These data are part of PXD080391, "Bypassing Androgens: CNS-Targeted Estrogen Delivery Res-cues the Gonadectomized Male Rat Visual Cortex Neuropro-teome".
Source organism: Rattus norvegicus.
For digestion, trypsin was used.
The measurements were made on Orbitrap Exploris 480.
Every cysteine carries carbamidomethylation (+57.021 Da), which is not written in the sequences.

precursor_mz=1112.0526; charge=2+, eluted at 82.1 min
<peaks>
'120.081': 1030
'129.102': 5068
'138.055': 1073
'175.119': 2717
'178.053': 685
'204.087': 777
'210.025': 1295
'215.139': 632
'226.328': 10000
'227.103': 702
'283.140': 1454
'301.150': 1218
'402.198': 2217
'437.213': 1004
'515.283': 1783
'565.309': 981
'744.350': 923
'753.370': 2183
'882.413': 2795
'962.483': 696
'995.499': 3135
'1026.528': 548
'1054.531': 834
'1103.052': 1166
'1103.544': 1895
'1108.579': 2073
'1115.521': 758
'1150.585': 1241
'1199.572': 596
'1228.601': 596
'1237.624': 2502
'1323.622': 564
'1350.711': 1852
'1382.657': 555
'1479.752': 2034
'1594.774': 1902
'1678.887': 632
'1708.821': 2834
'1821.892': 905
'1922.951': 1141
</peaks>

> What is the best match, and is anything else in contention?
DGKTLNDELEIIEGMKFDR
Match confidence: 0.99

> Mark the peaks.
175.119 = y1, 437.213 = y3, 565.309 = y4, 753.370 = y6, 882.413 = y7, 995.499 = y8, 1108.579 = y9, 1237.624 = y10, 1350.711 = y11, 1479.752 = y12, 1594.774 = y13, 1708.821 = y14, 1821.892 = y15, 1922.951 = y16, 1054.531 = y18^2+, 301.150 = b3, 402.198 = b4, 515.283 = b5, 744.350 = b7, 1115.521 = b10, 1228.601 = b11, 283.140 = b3-H2O, 1103.052 = precursor-H2O^2+, 1103.544 = precursor-NH3^2+, 215.139 = int(TL), 120.081 = immonium F